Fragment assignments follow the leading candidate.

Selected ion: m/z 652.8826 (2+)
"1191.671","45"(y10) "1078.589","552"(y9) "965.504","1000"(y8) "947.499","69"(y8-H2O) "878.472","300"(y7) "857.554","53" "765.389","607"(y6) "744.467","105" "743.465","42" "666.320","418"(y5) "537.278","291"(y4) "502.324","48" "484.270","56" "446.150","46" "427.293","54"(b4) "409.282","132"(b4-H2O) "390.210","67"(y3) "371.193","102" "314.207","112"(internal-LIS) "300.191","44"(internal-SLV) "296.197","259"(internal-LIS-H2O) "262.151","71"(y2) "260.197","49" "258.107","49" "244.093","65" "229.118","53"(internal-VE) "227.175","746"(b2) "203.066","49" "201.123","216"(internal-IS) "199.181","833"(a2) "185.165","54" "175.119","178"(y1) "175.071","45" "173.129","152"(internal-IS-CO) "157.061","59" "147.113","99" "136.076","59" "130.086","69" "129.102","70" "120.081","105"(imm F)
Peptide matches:
* LLISLVEFQSR - 0.99
Calculated monoisotopic mass: 1303.7500 Da
Precursor error: +0.5 ppm
Cleavages seen: 10 of 10
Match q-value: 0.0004
Order not shown by the fragments: none

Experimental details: Species listed for the study: Spodoptera frugiperda and Trichoplusia ni. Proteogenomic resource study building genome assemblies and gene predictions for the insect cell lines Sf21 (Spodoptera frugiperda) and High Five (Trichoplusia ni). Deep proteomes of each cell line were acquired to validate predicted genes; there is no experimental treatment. Sample details: strain: Sf21; material: cells; extract: tryptic peptides, high pH reversed-phase prefractionated; method: MaxQuant Andromeda peak list, HCD FTMS. Peptides were produced with trypsin as the protease. Multiply charged fragments may be listed at their singly charged m/z, since the data were charge-deconvoluted.